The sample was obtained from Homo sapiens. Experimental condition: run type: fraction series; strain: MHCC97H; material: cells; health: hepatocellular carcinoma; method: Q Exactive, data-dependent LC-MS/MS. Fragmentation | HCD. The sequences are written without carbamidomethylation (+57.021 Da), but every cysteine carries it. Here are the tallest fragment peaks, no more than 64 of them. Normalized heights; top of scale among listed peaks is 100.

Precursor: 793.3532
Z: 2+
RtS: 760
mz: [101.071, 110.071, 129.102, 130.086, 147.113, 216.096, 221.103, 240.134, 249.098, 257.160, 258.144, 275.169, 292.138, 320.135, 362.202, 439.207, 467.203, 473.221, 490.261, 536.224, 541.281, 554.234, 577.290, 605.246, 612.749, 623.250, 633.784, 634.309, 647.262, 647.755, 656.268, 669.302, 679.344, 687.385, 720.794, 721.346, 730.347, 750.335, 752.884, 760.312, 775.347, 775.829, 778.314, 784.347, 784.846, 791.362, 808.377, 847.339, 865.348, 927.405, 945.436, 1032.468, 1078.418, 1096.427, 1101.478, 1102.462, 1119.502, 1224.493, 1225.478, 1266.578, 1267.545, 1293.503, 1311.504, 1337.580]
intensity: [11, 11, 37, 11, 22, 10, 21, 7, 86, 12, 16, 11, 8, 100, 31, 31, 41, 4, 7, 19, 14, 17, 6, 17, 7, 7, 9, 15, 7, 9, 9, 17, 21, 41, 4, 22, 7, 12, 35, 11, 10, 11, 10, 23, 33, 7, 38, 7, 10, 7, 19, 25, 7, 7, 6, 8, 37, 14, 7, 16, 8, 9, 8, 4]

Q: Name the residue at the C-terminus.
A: Residue: lysine (K).

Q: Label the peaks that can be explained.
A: 147.113 y1+ +K, 275.169 y2+ +Q, 362.202 y3+ +S, 490.261 y4+ +Q, 577.290 y5+ +S, 634.309 y6+ +G, 721.346 y7+ +S, 808.377 y8+ +S, 945.436 y9+ +H, 473.221 y9++, 1032.468 y10+ +S, 1119.502 y11+ +S, 1266.578 y12+ +F, 633.784 y12++, 669.302 y13++ +A, 249.098 b2+ +[Gln->pyro-Glu]-QH, 320.135 b3+ +A, 467.203 b4+ +F, 554.234 b5+ +S, 778.314 b7+ +SH, 865.348 b8+ +S, 1096.427 b11+ +SGS, 1224.493 b12+ +Q, 612.749 b12++, 656.268 b13++ +S, 129.102 y1-H2O+, 130.086 y1-NH3+, 257.160 y2-H2O+, 258.144 y2-NH3+, 1101.478 y11-H2O+, 1102.462 y11-NH3+, 536.224 b5-H2O+, 623.250 b6-H2O+, 760.312 b7-H2O+, 847.339 b8-H2O+, 1078.418 b11-H2O+, 1293.503 b13-H2O+, 647.262 b13-H2O++, 647.755 b13-NH3++, 221.103 a2+, 292.138 a3+, 439.207 a4+, 784.347 parent-H2O++, 784.846 parent-NH3++, 216.096 internal SQ, 101.071 imm. Q, 110.071 imm. H

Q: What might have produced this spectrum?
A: [Gln->pyro-Glu]-QHAFSSHSSGSQSQK, very strong, 99%

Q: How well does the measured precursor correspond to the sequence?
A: By calculation the m/z is 793.3531, which means an error of +0.1 ppm.